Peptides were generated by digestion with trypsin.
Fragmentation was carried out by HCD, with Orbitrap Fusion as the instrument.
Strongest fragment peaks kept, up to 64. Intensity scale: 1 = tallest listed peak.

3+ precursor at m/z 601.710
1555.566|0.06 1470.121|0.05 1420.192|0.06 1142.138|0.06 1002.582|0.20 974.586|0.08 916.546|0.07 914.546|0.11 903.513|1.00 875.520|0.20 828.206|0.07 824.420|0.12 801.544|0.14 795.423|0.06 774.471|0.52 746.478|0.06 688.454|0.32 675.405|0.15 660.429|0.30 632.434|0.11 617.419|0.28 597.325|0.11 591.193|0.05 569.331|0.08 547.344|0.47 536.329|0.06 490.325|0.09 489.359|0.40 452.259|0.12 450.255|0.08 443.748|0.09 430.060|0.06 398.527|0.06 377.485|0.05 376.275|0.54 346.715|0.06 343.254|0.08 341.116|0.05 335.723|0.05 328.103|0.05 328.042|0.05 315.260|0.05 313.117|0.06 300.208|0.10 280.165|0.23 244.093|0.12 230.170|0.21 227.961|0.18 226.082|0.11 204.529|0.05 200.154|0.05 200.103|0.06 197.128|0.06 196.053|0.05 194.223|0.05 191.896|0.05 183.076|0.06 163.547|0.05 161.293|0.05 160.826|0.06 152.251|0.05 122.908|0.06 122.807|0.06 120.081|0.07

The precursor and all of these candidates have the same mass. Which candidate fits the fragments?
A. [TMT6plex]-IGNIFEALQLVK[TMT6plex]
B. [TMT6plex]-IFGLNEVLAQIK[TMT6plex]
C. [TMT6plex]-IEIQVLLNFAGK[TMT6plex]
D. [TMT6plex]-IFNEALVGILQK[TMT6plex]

B: [TMT6plex]-IFGLNEVLAQIK[TMT6plex].

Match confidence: 99%
Explained peaks:
* 120.081 = Imm-F
* 200.103 = int. AQ
* 226.082 = int. NE-H2O
* 230.170 = cleaved tag
* 244.093 = int. NE
* 315.260 = a1
* 343.254 = b1
* 376.275 = y1
* 489.359 = y2
* 490.325 = b2
* 547.344 = b3
* 617.419 = y3
* 632.434 = a4
* 660.429 = b4
* 688.454 = y4
* 746.478 = a5
* 774.471 = b5
* 801.544 = y5
* 875.520 = a6
* 903.513 = b6
* 974.586 = a7
* 1002.582 = b7